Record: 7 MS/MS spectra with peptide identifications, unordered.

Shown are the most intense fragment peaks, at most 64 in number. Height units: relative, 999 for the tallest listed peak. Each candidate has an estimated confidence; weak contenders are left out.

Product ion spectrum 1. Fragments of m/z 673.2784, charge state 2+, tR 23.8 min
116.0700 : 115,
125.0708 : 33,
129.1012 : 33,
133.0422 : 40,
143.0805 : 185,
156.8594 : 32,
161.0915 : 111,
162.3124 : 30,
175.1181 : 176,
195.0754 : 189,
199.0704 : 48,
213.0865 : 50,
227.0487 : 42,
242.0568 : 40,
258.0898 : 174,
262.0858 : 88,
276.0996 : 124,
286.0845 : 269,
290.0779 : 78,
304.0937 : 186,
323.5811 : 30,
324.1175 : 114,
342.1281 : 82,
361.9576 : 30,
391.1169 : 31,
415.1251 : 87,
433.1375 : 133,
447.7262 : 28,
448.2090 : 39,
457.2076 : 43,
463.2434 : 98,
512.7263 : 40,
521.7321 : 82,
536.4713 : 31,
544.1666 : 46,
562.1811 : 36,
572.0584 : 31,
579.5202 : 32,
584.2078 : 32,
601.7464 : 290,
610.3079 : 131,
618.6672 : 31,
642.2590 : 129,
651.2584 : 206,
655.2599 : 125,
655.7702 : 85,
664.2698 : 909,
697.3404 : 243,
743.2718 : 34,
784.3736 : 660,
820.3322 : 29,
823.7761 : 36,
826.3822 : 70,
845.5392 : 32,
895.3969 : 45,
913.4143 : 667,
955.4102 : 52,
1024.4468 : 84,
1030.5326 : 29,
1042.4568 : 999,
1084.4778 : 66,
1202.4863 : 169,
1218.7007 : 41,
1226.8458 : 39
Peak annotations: 116.0700 = a1; 133.0422 = imm. C(cam); 175.1181 = y1; 262.0858 = internal C(cam)E-CO; 276.0996 = a2; 286.0845 = b2-H2O; 290.0779 = internal C(cam)E; 304.0937 = b2; 415.1251 = b3-H2O; 433.1375 = b3; 448.2090 = y7-H2O²⁺; 457.2076 = y7²⁺; 463.2434 = y3; 512.7263 = y8-H2O²⁺; 521.7321 = y8²⁺; 544.1666 = b4-H2O; 562.1811 = b4; 601.7464 = y9²⁺; 610.3079 = y4; 664.2698 = precursor-H2O²⁺; 697.3404 = y5; 784.3736 = y6; 895.3969 = y7-H2O; 913.4143 = y7; 1024.4468 = y8-H2O; 1042.4568 = y8; 1202.4863 = y9
Rank 1: (ac)-TC(cam)EESSFC(cam)KR (confidence 0.99)
Intensity explained: 71% | Taxon: Homo sapiens | Order taken from the database: C8-K9

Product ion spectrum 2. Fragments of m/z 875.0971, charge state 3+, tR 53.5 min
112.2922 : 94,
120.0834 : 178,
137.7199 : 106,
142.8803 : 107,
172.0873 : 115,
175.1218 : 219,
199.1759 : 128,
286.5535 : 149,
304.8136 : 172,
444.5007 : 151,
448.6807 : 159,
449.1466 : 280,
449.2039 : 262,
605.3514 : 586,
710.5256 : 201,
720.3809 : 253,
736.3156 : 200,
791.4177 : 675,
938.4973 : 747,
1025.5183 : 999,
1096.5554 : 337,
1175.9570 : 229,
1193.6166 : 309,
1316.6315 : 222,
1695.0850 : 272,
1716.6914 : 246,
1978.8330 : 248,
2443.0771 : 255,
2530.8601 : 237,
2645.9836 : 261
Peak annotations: 120.0834 = imm. F; 175.1218 = y1; 605.3514 = y5; 720.3809 = y6; 791.4177 = y7; 938.4973 = y8; 1025.5183 = y9; 1096.5554 = y10; 1193.6166 = y11; 1316.6315 = b13
Rank 1: IMGTGPPAFTEVDNPASFADSMLVR (confidence 0.90)
Intensity explained: 54% | Taxon: Homo sapiens | Order taken from the database: I1-D13, S21-V24

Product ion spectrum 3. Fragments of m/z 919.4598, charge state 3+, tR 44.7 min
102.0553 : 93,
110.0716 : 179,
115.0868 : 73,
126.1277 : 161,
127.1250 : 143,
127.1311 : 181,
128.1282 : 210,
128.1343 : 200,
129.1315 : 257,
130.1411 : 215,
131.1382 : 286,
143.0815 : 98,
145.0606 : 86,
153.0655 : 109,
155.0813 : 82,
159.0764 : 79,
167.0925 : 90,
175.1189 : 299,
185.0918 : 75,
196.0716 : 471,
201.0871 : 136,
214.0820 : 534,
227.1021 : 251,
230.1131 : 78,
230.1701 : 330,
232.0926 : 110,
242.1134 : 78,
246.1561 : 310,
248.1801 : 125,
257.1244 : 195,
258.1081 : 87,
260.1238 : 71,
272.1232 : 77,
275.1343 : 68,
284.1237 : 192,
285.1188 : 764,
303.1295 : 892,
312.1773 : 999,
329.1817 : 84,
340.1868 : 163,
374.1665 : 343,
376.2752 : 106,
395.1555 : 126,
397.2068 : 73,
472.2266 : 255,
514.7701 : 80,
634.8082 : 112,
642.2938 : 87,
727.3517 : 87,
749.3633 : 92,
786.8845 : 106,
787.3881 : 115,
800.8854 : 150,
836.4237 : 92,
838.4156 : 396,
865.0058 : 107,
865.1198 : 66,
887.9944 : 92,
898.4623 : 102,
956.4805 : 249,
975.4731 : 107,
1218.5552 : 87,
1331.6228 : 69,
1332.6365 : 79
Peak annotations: 102.0553 = imm. E; 110.0716 = imm. H; 115.0868 = internal AA-CO; 143.0815 = internal AA; 145.0606 = b1; 155.0813 = internal GP; 159.0764 = internal SA; 175.1189 = y1; 201.0871 = internal AE; 214.0820 = b2-H2O; 227.1021 = internal PE; 230.1131 = internal SAA; 232.0926 = b2; 258.1081 = internal AEG; 272.1232 = internal AAE; 275.1343 = a3; 284.1237 = internal EGP; 285.1188 = b3-H2O; 303.1295 = b3; 312.1773 = y2; 329.1817 = internal SLQ; 340.1868 = internal PEL; 374.1665 = b4; 397.2068 = internal GPEL; 642.2938 = y6; 836.4237 = y15²⁺; 838.4156 = y8; 975.4731 = y9; 1218.5552 = y11
Rank 1: (carb)-TSAAEGPELVSLQVLDQHPVGTGDHR (confidence 0.90)
Intensity explained: 55% | Taxon: Homo sapiens | Order taken from the database: E5-S11, L12-L15, D16-Q17, P19-V20, G21-D24

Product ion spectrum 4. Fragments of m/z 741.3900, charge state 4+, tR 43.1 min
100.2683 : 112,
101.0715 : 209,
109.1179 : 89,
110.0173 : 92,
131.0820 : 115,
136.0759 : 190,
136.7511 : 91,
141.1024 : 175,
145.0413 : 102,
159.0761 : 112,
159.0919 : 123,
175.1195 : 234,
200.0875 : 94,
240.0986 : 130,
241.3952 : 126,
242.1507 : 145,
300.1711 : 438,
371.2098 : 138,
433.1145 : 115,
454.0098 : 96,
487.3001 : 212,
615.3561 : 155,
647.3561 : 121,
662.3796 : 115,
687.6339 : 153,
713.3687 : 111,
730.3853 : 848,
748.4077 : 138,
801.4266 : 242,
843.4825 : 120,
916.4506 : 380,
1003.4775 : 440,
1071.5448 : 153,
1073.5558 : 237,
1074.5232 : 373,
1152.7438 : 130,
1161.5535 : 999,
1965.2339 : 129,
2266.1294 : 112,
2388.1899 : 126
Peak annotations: 101.0715 = imm. Q; 131.0820 = internal SA-CO; 136.0759 = imm. Y; 159.0761 = internal SA; 159.0919 = imm. W; 175.1195 = y1; 242.1507 = internal IQ; 300.1711 = b2; 371.2098 = b3; 487.3001 = y4; 615.3561 = y5; 647.3561 = b5; 730.3853 = y6; 748.4077 = b6; 801.4266 = y7; 843.4825 = b7-H2O; 916.4506 = y8; 1003.4775 = y9; 1074.5232 = y10; 1161.5535 = y11
Rank 1: LWAYLTIQQLLEQTVSASDADQQALR at M+1 (confidence 0.85)
Intensity explained: 70% | Taxon: Homo sapiens | Order taken from the database: L1-W2, Y4-L5, I7-V15, Q23-L25

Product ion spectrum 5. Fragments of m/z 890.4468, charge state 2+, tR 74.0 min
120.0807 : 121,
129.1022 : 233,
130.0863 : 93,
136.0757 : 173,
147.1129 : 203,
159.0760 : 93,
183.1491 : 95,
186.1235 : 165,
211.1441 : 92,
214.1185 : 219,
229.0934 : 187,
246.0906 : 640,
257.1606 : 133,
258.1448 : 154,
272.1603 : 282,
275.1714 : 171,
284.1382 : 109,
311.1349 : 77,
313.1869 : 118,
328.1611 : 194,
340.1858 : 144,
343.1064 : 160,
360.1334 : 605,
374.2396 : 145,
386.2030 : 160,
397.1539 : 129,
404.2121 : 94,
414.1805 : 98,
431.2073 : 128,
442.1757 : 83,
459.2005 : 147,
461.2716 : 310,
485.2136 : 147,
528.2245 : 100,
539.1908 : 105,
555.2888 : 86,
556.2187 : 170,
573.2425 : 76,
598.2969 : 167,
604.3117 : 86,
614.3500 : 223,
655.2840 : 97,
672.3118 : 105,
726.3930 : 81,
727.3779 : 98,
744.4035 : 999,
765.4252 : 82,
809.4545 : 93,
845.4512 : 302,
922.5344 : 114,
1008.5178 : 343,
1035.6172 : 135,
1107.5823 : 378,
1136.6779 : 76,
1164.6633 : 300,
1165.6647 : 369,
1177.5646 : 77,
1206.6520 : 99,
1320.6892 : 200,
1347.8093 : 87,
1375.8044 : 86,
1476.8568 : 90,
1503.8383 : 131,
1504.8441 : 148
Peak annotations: 129.1022 = y1-H2O; 130.0863 = y1-NH3; 136.0757 = imm. Y; 147.1129 = y1; 186.1235 = internal NV-CO; 214.1185 = internal NV; 229.0934 = internal NN; 246.0906 = b2; 284.1382 = internal PW; 313.1869 = internal VNV; 328.1611 = internal NNV; 343.1064 = b3-NH3; 360.1334 = b3; 374.2396 = y3; 431.2073 = a4; 442.1757 = b4-NH3; 459.2005 = b4; 461.2716 = y4; 485.2136 = internal PWSN; 556.2187 = b5-NH3; 573.2425 = b5; 598.2969 = internal PWSNL; 655.2840 = b6-NH3; 672.3118 = b6; 726.3930 = y6-H2O; 727.3779 = y6-NH3; 744.4035 = y6; 845.4512 = y7; 1008.5178 = y8; 1107.5823 = y9; 1206.6520 = y10; 1320.6892 = y11
Rank 1: MNNVNVVYTPWSNLK at M+1 (confidence 0.90)
Intensity explained: 63% | Taxon: Homo sapiens | Order taken from the database: M1-N2, P10-W11, N13-L14

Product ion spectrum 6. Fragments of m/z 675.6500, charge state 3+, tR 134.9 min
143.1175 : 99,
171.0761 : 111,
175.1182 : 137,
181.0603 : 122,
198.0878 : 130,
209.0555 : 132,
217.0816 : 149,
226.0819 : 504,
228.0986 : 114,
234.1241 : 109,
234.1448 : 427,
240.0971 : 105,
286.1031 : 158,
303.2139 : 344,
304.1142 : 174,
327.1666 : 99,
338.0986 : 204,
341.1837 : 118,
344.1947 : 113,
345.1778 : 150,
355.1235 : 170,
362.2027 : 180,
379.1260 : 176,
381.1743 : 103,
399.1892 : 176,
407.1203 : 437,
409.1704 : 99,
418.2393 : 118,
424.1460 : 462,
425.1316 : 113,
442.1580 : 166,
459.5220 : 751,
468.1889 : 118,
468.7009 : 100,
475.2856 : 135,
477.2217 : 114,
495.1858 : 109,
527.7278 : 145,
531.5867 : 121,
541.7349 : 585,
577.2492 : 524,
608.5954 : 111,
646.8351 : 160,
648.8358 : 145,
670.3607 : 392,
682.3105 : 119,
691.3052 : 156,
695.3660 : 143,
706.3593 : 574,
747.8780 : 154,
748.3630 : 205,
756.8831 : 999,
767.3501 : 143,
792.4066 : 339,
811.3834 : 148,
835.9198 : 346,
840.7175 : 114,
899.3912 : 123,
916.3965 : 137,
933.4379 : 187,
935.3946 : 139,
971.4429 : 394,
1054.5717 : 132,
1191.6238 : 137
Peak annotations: 198.0878 = a2; 209.0555 = b2-NH3; 217.0816 = internal ES; 226.0819 = b2; 234.1448 = y2; 338.0986 = b3-NH3; 344.1947 = y3-H2O; 345.1778 = y3-NH3; 355.1235 = b3; 362.2027 = y3; 424.1460 = b4-H2O; 425.1316 = b4-NH3; 442.1580 = b4; 475.2856 = y4; 495.1858 = b5-H2O; 706.3593 = y12²⁺; 747.8780 = y13-H2O²⁺; 748.3630 = y13-NH3²⁺; 756.8831 = y13²⁺; 792.4066 = y14²⁺; 835.9198 = y15²⁺; 1054.5717 = y9
Rank 1: (pyro)-QNESATDEINHQSLIQSK (confidence 0.90)
Intensity explained: 42% | Taxon: Homo sapiens | Order taken from the database: Q1-N2, D7-I9, N10-L14, S17-K18

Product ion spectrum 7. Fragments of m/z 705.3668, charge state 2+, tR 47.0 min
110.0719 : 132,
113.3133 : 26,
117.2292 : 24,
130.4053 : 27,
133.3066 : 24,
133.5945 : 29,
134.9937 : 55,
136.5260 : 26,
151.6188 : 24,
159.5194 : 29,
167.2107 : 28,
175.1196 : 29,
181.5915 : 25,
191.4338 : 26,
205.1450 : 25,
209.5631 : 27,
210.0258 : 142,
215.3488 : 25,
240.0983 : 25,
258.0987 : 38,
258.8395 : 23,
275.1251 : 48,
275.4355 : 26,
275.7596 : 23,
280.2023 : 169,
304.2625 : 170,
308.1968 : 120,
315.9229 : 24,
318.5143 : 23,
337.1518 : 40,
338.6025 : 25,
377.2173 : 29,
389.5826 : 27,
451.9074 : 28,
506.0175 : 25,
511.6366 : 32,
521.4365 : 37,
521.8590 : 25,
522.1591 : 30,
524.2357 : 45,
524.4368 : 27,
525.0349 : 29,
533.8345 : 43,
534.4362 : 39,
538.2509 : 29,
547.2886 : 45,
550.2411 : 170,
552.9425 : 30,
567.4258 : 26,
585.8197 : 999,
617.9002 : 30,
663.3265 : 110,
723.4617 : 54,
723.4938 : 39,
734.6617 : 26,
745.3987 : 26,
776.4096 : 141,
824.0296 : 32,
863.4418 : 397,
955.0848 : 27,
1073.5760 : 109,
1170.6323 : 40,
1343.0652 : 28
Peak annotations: 175.1196 = y1; 240.0983 = b2; 308.1968 = internal PPI; 337.1518 = b3; 547.2886 = b5; 550.2411 = y4; 585.8197 = y10²⁺; 663.3265 = y5; 776.4096 = y6; 863.4418 = y7; 1073.5760 = y9; 1170.6323 = y10
Rank 1: (pyro)-QQPPISLIC(cam)SQR (confidence 0.99)
Intensity explained: 52% | Taxon: Homo sapiens | Order taken from the database: Q1-Q2, P4-I5, C9-Q11

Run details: The analysed material came from Homo sapiens. Protein digestion was performed with trypsin. The method of fragmentation was HCD.